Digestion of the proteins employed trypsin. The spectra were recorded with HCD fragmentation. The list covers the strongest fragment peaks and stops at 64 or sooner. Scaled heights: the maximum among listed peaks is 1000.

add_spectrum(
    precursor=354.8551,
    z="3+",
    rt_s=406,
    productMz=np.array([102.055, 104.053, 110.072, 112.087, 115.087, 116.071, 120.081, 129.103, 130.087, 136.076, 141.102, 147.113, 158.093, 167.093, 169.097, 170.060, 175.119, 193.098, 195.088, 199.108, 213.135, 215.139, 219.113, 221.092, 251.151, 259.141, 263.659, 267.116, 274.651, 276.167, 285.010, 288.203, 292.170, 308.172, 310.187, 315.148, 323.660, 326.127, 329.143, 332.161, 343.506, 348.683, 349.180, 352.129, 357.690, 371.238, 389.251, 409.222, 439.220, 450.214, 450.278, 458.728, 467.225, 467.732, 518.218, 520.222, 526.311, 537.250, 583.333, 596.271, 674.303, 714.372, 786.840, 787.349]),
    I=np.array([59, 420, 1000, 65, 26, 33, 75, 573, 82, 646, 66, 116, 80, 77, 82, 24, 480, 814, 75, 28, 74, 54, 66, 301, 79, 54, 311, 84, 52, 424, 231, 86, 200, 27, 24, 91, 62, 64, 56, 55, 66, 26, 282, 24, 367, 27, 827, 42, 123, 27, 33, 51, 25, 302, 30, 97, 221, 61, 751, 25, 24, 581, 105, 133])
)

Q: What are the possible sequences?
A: KGYMGHLTR (99%)

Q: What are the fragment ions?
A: H immonium at 110.072; y3 at 389.251; internal-GY-28 at 193.098; y5 at 583.333; Y immonium at 136.076; y6 at 714.372; y1 at 175.119; y2 at 276.167; M immonium at 104.053; y6^2 at 357.690; y4^2 at 263.659; y8^2 at 467.732; internal-GY at 221.092; y4 at 526.311; y5^2 at 292.170; y7^2 at 439.220; b5-17 at 520.222; b2-17 at 169.097; y1-17 at 158.093; internal-HL at 251.151; internal-GH-28 at 167.093; internal-GH at 195.088; R-17 immonium at 112.087; internal-MGH at 326.127; b5 at 537.250; b6-17^2 at 329.143; b3-17 at 332.161; y2-17 at 259.141; internal-LT at 215.139; y8-18^2 at 458.728; internal-GHLT at 409.222; y3-18 at 371.238; internal-GHL at 308.172; y6-18^2 at 348.683; b6 at 674.303

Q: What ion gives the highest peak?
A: mz=110.072; ion=H immonium; description=the immonium ion of histidine